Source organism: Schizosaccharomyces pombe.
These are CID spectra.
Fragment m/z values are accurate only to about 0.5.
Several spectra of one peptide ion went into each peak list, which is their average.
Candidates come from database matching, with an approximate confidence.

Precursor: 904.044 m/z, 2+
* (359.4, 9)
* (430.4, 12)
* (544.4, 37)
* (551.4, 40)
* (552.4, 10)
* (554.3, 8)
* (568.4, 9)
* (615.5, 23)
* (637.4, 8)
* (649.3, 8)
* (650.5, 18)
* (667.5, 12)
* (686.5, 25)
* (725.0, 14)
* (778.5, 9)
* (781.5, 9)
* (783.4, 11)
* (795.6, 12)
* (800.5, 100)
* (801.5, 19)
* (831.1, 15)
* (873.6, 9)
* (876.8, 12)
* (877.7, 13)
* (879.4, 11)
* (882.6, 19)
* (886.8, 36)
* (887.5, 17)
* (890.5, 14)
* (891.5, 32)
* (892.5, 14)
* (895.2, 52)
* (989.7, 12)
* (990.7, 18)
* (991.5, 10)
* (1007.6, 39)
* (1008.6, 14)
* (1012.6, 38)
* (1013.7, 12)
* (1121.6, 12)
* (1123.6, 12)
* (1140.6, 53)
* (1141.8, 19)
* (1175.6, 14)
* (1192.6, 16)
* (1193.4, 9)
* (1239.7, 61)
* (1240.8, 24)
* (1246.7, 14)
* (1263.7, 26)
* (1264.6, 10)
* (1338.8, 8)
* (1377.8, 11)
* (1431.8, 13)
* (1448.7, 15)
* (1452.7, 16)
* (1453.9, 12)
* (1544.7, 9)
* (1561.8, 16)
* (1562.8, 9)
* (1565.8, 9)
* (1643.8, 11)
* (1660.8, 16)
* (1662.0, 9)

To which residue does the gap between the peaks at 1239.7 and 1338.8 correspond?
The gap comes to 99.1. The residue that fits is valine (V), residue mass 99.1.

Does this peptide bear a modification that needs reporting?
No, nothing to report.

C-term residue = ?
Lysine (K)

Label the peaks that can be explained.
359.4 is y3 +LVK, 430.4 is y4 +A, 544.4 is y5 +N, 615.5 is y6 +A, 686.5 is y7 +A, 800.5 is y8 +N, 1012.6 is y10 +LV, 1140.6 is y11 +Q, 1239.7 is y12 +V, 1338.8 is y13 +V, 1452.7 is y14 +N, 1565.8 is y15 +I, 568.4 is b5, 667.5 is b6 +V, 795.6 is b7 +Q, 1007.6 is b9 +LV, 1121.6 is b10 +N, 1192.6 is b11 +A, 1263.7 is b12 +A, 1377.8 is b13 +N, 1448.7 is b14 +A, 1561.8 is b15 +L, 1660.8 is b16 +V, 1123.6 is y11-NH3, 551.4 is b5-NH3, 649.3 is b6-H2O, 650.5 is b6-NH3, 778.5 is b7-NH3, 890.5 is b8-H2O, 891.5 is b8-NH3, 989.7 is b9-H2O, 990.7 is b9-NH3, 1175.6 is b11-NH3, 1246.7 is b12-NH3, 1431.8 is b14-NH3, 1544.7 is b15-NH3, 1643.8 is b16-NH3, 783.4 is y8-NH3 or y15++, 895.2 is precursor-H2O++, 552.4 is b5-NH3 iso1, 801.5 is y8 iso1, 892.5 is b8-NH3 iso1, 1008.6 is b9 iso1, 1013.7 is y10 iso1, 1193.4 is b11 iso1, 1240.8 is y12 iso1, 1264.6 is b12 iso1, 1562.8 is b15 iso1, 1662.0 is b16 iso1

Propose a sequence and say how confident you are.
QIINVVQLVNAANALVK (0.99)